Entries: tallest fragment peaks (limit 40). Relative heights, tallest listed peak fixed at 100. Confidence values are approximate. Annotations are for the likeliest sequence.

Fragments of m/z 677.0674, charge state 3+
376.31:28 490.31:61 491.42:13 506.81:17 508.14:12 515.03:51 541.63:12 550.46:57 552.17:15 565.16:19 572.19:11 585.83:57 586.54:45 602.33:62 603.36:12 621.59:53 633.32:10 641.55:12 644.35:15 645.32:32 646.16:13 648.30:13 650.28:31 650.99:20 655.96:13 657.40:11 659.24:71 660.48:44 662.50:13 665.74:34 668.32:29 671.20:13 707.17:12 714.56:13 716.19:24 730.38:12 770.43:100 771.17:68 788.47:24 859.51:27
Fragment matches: 376.31 is y1 | 490.31 is y2 | 491.42 is y2 13C | 515.03 is b9²⁺ | 550.46 is b10²⁺ | 585.83 is b11²⁺ | 621.59 is b12²⁺ | 770.43 is b14²⁺ or y4-H2O | 788.47 is y4 | 859.51 is y5
Top hit: (tmt)-ALSAVSAQAAAAQK(ac)NK(tmt)
Reliability: 90%
Modified residues: a TMT 6/10/11-plex tag on the N-terminus, acetylation on K14 and a TMT 6/10/11-plex tag on K16
Calculated mass: 2028.1733 Da
Share of listed intensity explained: 40%
Taxon: Homo sapiens
Observed mass: 2028.180 Da

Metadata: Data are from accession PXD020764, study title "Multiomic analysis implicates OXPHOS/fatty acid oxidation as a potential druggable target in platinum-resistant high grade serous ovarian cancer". Species of origin: Homo sapiens. Paired high grade serous ovarian cancer cell lines taken from three patients before and after acquiring platinum resistance were treated with carboplatin (8 and 24 hours) or vehicle, in biological triplicate, and profiled by multiomics to find pathways linked to resistance. These runs are the acetylome of the cell lines, multiplexed as six TMT-10plex groups, each with a pooled bridge channel. Sample conditions: material: cells; health: high grade serous ovarian cancer; extract: acetyl-lysine peptide enrichment (acetylome); multiplexed conditions: cell line pairs (platinum-sensitive and resistant), carboplatin 8 h, 24 h or vehicle, plus bridge channel. Peptides were generated by digestion with trypsin. The peptide ions were fragmented by CID; the mass spectrometer was Orbitrap Fusion. The fragment scans are low resolution (about ±0.5 m/z).